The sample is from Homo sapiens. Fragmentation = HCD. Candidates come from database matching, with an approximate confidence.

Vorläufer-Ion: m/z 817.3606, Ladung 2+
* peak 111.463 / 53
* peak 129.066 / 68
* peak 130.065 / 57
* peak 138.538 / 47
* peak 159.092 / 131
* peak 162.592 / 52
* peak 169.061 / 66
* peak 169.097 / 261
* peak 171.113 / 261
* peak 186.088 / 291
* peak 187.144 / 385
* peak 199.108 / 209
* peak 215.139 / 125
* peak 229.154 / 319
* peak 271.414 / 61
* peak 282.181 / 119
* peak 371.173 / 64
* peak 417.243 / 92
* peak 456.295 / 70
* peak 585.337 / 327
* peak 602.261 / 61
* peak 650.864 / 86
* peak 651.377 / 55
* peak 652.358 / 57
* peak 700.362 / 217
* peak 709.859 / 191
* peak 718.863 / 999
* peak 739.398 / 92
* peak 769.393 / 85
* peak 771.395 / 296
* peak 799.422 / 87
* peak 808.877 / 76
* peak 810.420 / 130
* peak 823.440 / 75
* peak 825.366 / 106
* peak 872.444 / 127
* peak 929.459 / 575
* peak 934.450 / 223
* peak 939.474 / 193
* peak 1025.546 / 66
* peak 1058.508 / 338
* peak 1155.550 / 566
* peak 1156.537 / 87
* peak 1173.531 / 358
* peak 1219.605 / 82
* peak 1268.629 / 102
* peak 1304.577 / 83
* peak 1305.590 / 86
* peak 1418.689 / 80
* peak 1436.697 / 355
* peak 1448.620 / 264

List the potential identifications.
GQGSMDEGTADERAPL (99%)

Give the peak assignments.
929.46 = y9, 1155.55 = y11-18, 1173.53 = y11, 1058.51 = y10, 585.34 = y5, 229.15 = y2, 771.40 = y7, 186.09 = b2, 1448.62 = y14, 169.10 = int(AP), 700.36 = y6, 872.44 = y8, 282.18 = y3-18, 1305.59 = y12 isotope, 1304.58 = y12, 456.30 = y4, 169.06 = b2-17

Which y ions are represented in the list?
y2, y4, y5, y6, y7, y8, y9, y10, y11, y12 and y14.

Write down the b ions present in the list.
b2.

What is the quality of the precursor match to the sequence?
Calc. m/z 817.3598, error +1.0 ppm.

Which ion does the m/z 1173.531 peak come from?
The identity of the m/z 1173.531 peak is y11: the last 11 residues (DEGTADERAPL), charge 1+.